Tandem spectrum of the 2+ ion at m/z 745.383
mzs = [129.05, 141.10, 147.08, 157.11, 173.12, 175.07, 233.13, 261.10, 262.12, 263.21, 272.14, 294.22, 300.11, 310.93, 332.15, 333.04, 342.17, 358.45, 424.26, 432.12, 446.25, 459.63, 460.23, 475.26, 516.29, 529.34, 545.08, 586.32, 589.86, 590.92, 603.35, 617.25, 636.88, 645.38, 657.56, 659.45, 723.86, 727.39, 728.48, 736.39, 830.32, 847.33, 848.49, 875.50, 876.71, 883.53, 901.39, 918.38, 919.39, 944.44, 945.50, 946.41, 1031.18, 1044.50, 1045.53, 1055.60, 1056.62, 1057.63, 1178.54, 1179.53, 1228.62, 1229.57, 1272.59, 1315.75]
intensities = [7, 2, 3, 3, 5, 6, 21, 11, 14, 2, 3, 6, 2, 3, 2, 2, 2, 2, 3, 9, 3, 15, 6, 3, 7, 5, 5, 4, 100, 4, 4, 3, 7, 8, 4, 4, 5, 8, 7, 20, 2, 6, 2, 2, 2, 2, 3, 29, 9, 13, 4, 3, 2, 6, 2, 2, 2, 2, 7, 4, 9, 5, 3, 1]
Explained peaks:
y1 +R: 175.07
y4 +WRQ: 645.38
y7 +SDA: 918.38
b2 +[+42.0106]-MS: 261.10
b6: 659.45
b11: 1315.75
y1-H2O: 157.11
y7-NH3: 901.39
b3-H2O: 342.17
a2: 233.13
a3: 332.15
p-H2O^2+: 736.39
y7 M+1: 919.39
Suggested sequence: [+42.0106]-MSVVISDAWRQR
ID confidence: near certain
PTMs: acetylation on the N-terminus
Theoretical neutral mass: 1488.7507 Da
Intensity explained: 26%
Cleavages seen: 5 of 11
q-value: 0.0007
Order taken from the database: M1-S2, V3-I5, D7-A8, W9-Q11

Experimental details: The peptides result from digestion with trypsin. Instrument: Orbitrap Fusion (fragmentation by HCD). Expect fragment mass errors of up to 0.5 m/z.